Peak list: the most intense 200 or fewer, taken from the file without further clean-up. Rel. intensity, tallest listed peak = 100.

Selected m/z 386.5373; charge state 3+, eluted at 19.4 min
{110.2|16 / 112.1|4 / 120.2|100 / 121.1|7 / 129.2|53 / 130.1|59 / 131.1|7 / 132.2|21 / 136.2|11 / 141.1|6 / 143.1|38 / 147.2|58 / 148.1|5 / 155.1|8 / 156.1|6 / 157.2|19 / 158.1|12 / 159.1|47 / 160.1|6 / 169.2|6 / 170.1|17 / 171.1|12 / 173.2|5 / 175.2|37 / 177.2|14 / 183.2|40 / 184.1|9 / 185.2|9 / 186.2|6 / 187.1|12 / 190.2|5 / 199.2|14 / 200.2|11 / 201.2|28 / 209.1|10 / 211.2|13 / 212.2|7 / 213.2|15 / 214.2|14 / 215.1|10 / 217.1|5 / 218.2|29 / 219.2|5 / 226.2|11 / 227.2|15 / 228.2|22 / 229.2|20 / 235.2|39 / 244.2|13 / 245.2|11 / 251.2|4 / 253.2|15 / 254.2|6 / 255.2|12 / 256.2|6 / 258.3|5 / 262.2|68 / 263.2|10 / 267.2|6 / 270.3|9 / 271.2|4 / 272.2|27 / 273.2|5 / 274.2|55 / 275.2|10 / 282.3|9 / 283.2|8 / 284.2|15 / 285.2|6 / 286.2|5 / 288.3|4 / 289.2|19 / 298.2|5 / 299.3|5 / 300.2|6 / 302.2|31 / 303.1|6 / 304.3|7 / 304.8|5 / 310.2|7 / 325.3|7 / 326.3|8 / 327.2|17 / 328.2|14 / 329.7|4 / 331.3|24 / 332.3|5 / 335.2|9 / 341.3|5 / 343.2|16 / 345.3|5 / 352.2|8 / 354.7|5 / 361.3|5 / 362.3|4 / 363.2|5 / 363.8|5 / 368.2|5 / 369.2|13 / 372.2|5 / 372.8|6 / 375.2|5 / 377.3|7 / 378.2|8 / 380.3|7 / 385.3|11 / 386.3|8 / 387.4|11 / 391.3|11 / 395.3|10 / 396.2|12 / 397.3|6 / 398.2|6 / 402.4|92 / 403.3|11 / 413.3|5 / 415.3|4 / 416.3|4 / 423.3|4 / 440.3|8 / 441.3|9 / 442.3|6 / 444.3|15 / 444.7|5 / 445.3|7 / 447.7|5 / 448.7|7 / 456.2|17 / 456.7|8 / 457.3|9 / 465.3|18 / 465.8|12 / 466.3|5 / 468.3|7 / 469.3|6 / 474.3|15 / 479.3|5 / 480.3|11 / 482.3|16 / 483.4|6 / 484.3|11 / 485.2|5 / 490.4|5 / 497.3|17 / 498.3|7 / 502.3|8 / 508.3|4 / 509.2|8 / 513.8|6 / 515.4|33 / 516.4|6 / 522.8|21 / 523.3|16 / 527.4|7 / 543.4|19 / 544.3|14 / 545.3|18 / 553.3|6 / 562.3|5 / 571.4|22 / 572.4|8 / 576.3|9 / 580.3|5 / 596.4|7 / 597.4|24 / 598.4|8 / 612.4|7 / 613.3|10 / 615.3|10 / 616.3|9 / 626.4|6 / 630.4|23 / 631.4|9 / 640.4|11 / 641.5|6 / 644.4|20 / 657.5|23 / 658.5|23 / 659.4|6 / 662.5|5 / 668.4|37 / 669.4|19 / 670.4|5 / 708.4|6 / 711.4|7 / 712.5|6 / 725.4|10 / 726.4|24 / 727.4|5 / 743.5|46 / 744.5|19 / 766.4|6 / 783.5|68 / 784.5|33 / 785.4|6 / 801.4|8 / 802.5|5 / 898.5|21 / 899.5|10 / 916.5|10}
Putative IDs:
1. LDWIRPDDK, 0.99
Modified residues: none | Share of listed intensity explained: 16% | Bond coverage: 8 of 8 | From protein: DNA-directed RNA polymerase subunit beta (Nmar_0347, A9A459) | Protein's organism: Nitrosopumilus maritimus | Observed mass: 1156.590 Da
Fragment ions: 129.2 y1-H2O, 147.2 y1, 159.1 immonium W, 201.2 a2, 211.2 b2-H2O or y5+++, 262.2 y2, 377.3 y3, 391.3 b6++, 415.3 b3, 465.3 y7++, 474.3 y4, 522.8 y8++, 630.4 y5, 631.4 y5 iso1, 743.5 y6, 744.5 y6 iso1

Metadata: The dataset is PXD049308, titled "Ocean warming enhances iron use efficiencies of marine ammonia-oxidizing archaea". The sample comes from Nitrosopumilus maritimus SCM1. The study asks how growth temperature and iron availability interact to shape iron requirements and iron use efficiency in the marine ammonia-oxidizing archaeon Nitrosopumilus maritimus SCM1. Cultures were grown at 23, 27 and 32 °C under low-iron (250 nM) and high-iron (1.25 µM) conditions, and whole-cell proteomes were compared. Experimental condition: strain: SCM1; material: whole cells; medium: trace metal clean medium with 1 mM ammonia. Digest: trypsin. The data come from Orbitrap Fusion. MS2 resolution: low (0.5 m/z tolerance).